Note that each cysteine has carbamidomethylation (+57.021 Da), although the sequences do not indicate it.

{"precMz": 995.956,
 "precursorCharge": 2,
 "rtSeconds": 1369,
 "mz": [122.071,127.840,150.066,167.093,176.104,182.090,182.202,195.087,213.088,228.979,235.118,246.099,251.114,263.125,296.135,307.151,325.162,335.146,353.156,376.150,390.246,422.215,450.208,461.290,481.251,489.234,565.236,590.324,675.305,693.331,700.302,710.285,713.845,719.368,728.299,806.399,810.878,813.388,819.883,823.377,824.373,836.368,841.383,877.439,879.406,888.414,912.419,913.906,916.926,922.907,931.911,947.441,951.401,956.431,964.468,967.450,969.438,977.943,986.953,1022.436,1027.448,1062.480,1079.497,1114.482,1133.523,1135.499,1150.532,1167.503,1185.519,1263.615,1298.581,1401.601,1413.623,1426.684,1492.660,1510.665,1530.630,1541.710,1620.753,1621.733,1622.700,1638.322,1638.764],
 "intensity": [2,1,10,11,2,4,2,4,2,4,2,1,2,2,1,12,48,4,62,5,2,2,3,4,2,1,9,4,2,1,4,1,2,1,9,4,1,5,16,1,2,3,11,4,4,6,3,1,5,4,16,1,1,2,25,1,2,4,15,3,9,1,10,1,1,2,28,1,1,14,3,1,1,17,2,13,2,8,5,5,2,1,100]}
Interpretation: GTGHPDYIADSASEEASRK - 0.99
Elemental formula: C82H127N25O33; Calculated monoisotopic mass: 1989.9028 Da; Matched intensity: 82%; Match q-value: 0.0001; Precursor neutral mass: 1989.897 Da; Order taken from the database: S17-R18
Assigned peaks: 390.246: y3 +SRK, 590.324: y5 +EA, 719.368: y6 +E, 806.399: y7 +S, 877.439: y8 +A, 964.468: y9 +S, 1079.497: y10 +D, 1150.532: y11 +A, 1263.615: y12 +I, 1426.684: y13 +Y, 713.845: y13^2, 1541.710: y14 +D, 1638.764: y15 +P, 819.883: y15^2, 888.414: y16^2 +H, 916.926: y17^2 +G, 967.450: y18^2 +T, 353.156: b4, 450.208: b5 +P, 565.236: b6 +D, 728.299: b7 +Y, 841.383: b8 +I, 912.419: b9 +A, 1027.448: b10 +D, 1114.482: b11 +S, 1185.519: b12 +A, 1401.601: b14 +SE, 1530.630: b15 +E, 922.907: b18^2 +ASR, 947.441: y9-NH3, 1062.480: y10-NH3, 1620.753: y15-H2O, 1621.733: y15-NH3, 810.878: y15-H2O^2, 879.406: y16-H2O^2, 335.146: b4-H2O, 710.285: b7-H2O, 823.377: b8-H2O, 1167.503: b12-H2O, 913.906: b18-H2O^2, 325.162: a4, 422.215: a5, 700.302: a7, 813.388: a8, 986.953: parent-H2O^2, 167.093: internal-GH-CO, 195.087: internal-GH, 213.088: internal-PD, 235.118: internal-HP, 296.135: internal-TGH, 376.150: internal-PDY, 489.234: internal-PDYI

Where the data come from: Sample conditions: organism: Metallosphaera javensis; material: whole cells; treatment: none (host monoculture). The protein sample was treated with trypsin for digestion. Run on Orbitrap Exploris 480, fragmented with HCD.